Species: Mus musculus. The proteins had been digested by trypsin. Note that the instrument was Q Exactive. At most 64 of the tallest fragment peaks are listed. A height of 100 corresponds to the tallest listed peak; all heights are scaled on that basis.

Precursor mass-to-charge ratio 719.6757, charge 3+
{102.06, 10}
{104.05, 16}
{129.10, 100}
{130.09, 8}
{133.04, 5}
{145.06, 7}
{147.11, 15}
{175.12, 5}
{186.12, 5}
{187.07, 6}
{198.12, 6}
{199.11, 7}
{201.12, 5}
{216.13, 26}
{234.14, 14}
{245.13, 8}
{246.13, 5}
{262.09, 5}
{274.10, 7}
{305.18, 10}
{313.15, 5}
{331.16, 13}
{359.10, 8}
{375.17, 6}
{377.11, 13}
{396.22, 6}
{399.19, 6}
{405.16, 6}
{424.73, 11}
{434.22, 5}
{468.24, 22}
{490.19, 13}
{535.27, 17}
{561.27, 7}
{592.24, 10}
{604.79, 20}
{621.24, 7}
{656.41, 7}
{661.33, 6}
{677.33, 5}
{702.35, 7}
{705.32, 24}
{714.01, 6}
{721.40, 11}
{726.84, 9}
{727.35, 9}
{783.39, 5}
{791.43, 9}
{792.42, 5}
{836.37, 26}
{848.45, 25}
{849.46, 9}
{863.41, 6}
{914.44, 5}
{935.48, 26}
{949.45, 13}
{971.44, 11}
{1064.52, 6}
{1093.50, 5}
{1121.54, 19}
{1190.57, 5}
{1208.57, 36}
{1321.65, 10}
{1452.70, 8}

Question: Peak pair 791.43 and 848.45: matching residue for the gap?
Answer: The gap amounts to 57.02; the matching residue is glycine (G) at residue mass 57.02.

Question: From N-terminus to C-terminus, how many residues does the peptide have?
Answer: 21 residues long.

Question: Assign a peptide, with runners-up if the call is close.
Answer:
  SKDTC(cam)IMISGESGAGKTEASK: 0.99

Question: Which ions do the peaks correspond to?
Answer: 147.11 is y1 | 234.14 is y2 | 305.18 is y3 | 434.22 is y4 | 535.27 is y5 | 791.43 is y8 | 396.22 is y8^2 | 848.45 is y9 | 424.73 is y9^2 | 935.48 is y10 | 468.24 is y10^2 | 1064.52 is y11 | 1121.54 is y12 | 561.27 is y12^2 | 1208.57 is y13 | 604.79 is y13^2 | 1321.65 is y14 | 661.33 is y14^2 | 1452.70 is y15 | 783.39 is y16^2 | 863.41 is y17^2 | 971.44 is y19^2 | 216.13 is b2 | 331.16 is b3 | 592.24 is b5 | 705.32 is b6 | 836.37 is b7 | 949.45 is b8 | 1093.50 is b10 | 129.10 is y1-H2O | 130.09 is y1-NH3 | 1190.57 is y13-H2O | 198.12 is b2-H2O | 199.11 is b2-NH3 | 313.15 is b3-H2O | 677.33 is a6 | 145.06 is internal SG | 186.12 is internal GK | 187.07 is internal GE | 201.12 is internal IS | 245.13 is internal IM | 262.09 is internal TC(cam) | 274.10 is internal SGE | 359.10 is internal DTC(cam)-H2O | 375.17 is internal TC(cam)I | 377.11 is internal DTC(cam) | 405.16 is internal C(cam)IM | 490.19 is internal DTC(cam)I | 102.06 is imm E | 104.05 is imm M | 133.04 is imm C(cam)

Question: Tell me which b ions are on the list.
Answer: b2, b3, b5, b6, b7, b8 and b10.